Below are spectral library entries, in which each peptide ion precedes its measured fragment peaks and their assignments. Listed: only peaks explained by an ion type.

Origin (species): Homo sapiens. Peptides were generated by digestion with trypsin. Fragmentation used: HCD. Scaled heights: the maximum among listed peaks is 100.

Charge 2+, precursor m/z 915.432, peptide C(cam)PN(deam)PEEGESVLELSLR
  102.055|11 <immonium E>
  175.119|30 <y1>
  258.089|14 <b2>
  288.202|11 <y2>
  355.106|24 <b3-H2O>
  356.145|26 <PEE internal>
  373.117|37 <b3>
  375.235|28 <y3>
  488.318|42 <y4>
  542.206|12 <PEEGE internal>
  599.208|11 <b5>
  617.363|28 <y5>
  720.377|17 <y13-H2O++>
  729.375|29 <y13++>
  829.518|15 <y7>
  1045.587|15 <y9>
  1102.610|92 <y10>
  1231.649|63 <y11>
  1360.696|15 <y12>
  1457.744|100 <y13>
Conf.: 0.99

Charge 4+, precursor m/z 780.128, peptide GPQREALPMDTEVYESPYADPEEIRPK
  136.076|27 <immonium Y>
  147.113|7 <y1>
  201.106|10 <PM-CO internal>
  217.082|7 <DT internal>
  229.100|6 <PM internal>
  231.097|10 <TE internal>
  233.129|8 <PY-CO internal>
  244.165|9 <y2>
  261.124|7 <PY internal>
  293.112|10 <YE internal>
  328.116|6 <DTE-H2O internal>
  344.127|34 <PMD internal>
  346.126|7 <DTE internal>
  380.145|6 <YES internal>
  400.268|8 <y3>
  425.233|23 <b8++>
  434.749|34 <y7++>
  447.188|24 <PYAD internal>
  513.352|12 <y4>
  548.264|7 <b10++>
  574.216|13 <PMDTE internal>
  598.790|11 <b11++>
  639.321|19 <b6>
  642.395|8 <y5>
  654.306|9 <b12-H2O++>
  657.839|43 <y11++>
  663.315|12 <b12++>
  673.284|10 <PMDTEV internal>
  701.354|29 <y12++>
  724.409|19 <a7>
  752.405|100 <b7>
  756.868|7 <y13-H2O++>
  757.370|8 <y13-NH3++>
  765.876|14 <y13++>
  789.368|6 <y20+++>
  847.407|35 <y14++>
  868.489|81 <y7>
  896.942|23 <y15++>
  961.457|6 <y16++>
  980.495|9 <b9>
  983.518|18 <y8>
  1054.563|13 <y9>
  1069.500|8 <y18++>
  1095.528|11 <b10>
  1183.547|7 <y20++>
  1314.667|16 <y11>
  1401.701|6 <y12>
Conf.: 0.99

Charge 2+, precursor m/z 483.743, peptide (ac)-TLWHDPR
  110.071|7 <immonium H>
  112.087|1 <immonium R-NH3>
  116.070|2 <a1>
  158.092|5 <y1-NH3>
  159.092|31 <immonium W>
  175.119|22 <y1>
  239.139|6 <b2-H2O>
  253.093|17 <HD internal>
  254.160|2 <y2-H2O>
  255.145|7 <y2-NH3>
  262.632|3 <y4++>
  272.171|100 <y2>
  300.170|1 <LW internal>
  324.145|5 <WH internal>
  355.671|2 <y5++>
  370.171|1 <y3-NH3>
  439.171|11 <WHD internal>
  524.257|7 <y4>
  552.255|3 <LWHD internal>
  580.287|1 <b4>
  695.315|8 <b5>
  710.336|6 <y5>
  823.421|1 <y6>
Conf.: 0.99